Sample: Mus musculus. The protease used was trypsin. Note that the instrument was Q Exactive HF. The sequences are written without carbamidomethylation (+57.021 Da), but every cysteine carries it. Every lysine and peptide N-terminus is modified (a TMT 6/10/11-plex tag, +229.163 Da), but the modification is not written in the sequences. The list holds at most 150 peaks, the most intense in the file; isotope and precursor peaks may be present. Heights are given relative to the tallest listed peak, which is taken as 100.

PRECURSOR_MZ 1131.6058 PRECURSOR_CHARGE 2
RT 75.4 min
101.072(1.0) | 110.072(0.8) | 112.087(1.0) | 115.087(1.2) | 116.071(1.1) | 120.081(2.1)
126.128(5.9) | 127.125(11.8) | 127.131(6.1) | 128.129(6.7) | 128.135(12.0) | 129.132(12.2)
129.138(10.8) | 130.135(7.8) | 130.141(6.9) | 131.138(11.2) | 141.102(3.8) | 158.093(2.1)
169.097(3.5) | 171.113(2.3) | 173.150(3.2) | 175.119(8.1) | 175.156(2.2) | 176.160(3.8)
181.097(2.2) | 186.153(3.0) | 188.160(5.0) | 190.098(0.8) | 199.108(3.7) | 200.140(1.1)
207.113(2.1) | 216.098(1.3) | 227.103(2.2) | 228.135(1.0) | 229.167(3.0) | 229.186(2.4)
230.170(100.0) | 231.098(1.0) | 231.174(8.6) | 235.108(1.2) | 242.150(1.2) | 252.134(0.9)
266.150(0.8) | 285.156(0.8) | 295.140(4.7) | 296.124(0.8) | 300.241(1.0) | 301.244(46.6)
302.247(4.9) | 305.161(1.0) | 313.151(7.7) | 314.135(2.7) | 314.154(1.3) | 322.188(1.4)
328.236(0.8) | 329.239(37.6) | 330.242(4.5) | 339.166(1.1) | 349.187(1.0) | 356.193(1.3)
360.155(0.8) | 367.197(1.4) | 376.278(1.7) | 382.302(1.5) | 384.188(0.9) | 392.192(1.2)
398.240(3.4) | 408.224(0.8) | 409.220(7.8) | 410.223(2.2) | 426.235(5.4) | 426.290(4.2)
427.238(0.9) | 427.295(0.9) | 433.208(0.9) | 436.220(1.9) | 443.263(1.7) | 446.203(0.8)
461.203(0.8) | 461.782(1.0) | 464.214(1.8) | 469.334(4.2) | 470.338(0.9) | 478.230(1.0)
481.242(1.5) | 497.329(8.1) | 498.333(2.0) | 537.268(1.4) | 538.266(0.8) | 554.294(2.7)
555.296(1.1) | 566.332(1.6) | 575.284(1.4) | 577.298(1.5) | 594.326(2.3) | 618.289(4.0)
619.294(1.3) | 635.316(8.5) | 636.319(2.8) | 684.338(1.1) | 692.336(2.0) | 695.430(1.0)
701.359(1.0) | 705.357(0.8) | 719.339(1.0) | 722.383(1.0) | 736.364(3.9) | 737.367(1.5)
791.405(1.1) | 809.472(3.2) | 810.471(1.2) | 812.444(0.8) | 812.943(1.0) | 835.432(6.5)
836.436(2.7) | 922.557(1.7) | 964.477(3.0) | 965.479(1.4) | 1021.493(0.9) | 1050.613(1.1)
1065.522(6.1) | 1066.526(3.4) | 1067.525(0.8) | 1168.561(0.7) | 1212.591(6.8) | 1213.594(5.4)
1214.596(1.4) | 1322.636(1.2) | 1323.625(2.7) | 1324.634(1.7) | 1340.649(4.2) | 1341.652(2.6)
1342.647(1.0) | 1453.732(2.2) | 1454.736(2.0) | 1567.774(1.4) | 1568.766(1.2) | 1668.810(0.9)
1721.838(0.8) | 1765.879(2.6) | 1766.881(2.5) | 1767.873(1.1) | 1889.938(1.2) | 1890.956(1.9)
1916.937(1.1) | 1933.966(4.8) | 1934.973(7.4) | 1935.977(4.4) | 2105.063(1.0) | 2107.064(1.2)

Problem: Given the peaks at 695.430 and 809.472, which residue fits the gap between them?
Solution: The gap comes to 114.042. The residue that fits is asparagine (N), residue mass 114.043.

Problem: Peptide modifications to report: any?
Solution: Nope.

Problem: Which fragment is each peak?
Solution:
101.072,imm(Q)
112.087,imm(R-NH3)
120.081,imm(F)
126.128,reporter ion
127.125,reporter ion
127.131,reporter ion
128.129,reporter ion
128.135,reporter ion
129.132,reporter ion
129.138,reporter ion
130.135,reporter ion
130.141,reporter ion
131.138,reporter ion
141.102,int PA-CO
158.093,y1-NH3
169.097,int PA
171.113,int PT-CO
175.119,y1
181.097,int PT-H2O
199.108,int PT
200.140,int NL-CO
207.113,int SF-CO
216.098,int TN
227.103,int PE
228.135,int NL
230.170,intact tag
231.098,int TE
231.174,intact tag+i
235.108,int SF
242.150,int LQ
266.150,int PAP
295.140,int PTN-H2O
296.124,int PES-H2O
301.244,a1
302.247,a1+i
305.161,y2-NH3
313.151,int PTN
314.135,int PES
314.154,int PTN+i
322.188,y2
329.239,b1
330.242,b1+i
356.193,int NLQ
367.197,int PAPT
384.188,int APTN
392.192,y3-NH3
409.220,y3
410.223,y3+i
426.235,int PTNL
426.290,b2
427.238,int PTNL+i
427.295,b2+i
461.203,int PESF
469.334,a3
470.338,a3+i
481.242,int PAPTN
497.329,b3
498.333,b3+i
554.294,int PTNLQ
555.296,int PTNLQ+i
594.326,int PAPTNL
618.289,y5-NH3
619.294,y5-NH3+i
635.316,y5
636.319,y5+i
695.430,b5
701.359,int PTNLQF
719.339,y6-NH3
736.364,y6
737.367,y6+i
809.472,b6
810.471,b6+i
835.432,y7
836.436,y7+i
922.557,b7
964.477,y8
965.479,y8+i
1050.613,b8
1065.522,y9
1066.526,y9+i
1067.525,y9+2i
1212.591,y10
1213.594,y10+i
1214.596,y10+2i
1322.636,y11-H2O
1323.625,y11-NH3
1324.634,y11-NH3+i
1340.649,y11
1341.652,y11+i
1342.647,y11+2i
1453.732,y12
1454.736,y12+i
1567.774,y13
1568.766,y13+i
1668.810,y14
1765.879,y15
1766.881,y15+i
1767.873,y15+2i
1916.937,y17-NH3
1933.966,y17
1934.973,y17+i
1935.977,y17+2i

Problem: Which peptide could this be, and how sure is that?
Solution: VPAPTNLQFTEVTPESFR, probability 0.99

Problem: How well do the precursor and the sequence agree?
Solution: The mass error is +3.3 ppm, as the calculated m/z is 1131.6020.

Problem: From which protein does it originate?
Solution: Collagen alpha-1(XII) chain (Col12a1, Q60847), residues 1655 to 1672.